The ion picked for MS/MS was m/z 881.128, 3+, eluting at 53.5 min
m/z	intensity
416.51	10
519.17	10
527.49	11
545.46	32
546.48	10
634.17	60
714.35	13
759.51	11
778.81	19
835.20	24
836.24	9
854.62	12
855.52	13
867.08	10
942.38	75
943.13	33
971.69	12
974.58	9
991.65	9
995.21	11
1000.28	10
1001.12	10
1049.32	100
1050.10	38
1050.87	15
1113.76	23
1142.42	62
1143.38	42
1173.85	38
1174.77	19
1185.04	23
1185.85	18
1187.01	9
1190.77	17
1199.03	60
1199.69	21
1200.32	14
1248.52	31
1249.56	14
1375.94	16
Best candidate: [+26.0157]-LRPFLLRDGGDC[+57.0215]ELVDVDEGIVK
Chance of being right: 0.80
Measured neutral mass: 2640.362 Da
Explained peaks: 416.51 = y4 | 545.46 = y5 +E | 759.51 = y7 +VD | 995.21 = y18²⁺ | 1173.85 = y21²⁺ +PFL | 634.17 = b11²⁺ | 714.35 = b12²⁺ +C[+57.0215] | 778.81 = b13²⁺ +E | 835.20 = b14²⁺ +L | 942.38 = b16²⁺ +VD | 991.65 = b17²⁺ +V | 1049.32 = b18²⁺ +D | 1113.76 = b19²⁺ +E | 1142.42 = b20²⁺ +G | 1199.03 = b21²⁺ +I | 1248.52 = b22²⁺ +V | 519.17 = b8²⁺ or b13³⁺ | 546.48 = y5+i

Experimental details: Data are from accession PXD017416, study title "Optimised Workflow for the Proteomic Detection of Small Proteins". The biological material was derived from Bacillus subtilis subsp. subtilis str. 168. Sample details: strain: 168 trp+; material: cells (intracellular proteins); extract: Lys-C digest; method: LTQ Orbitrap Elite, CID. MS/MS fragmentation: CID. Fragment masses are of low resolution, good to about 0.5 m/z.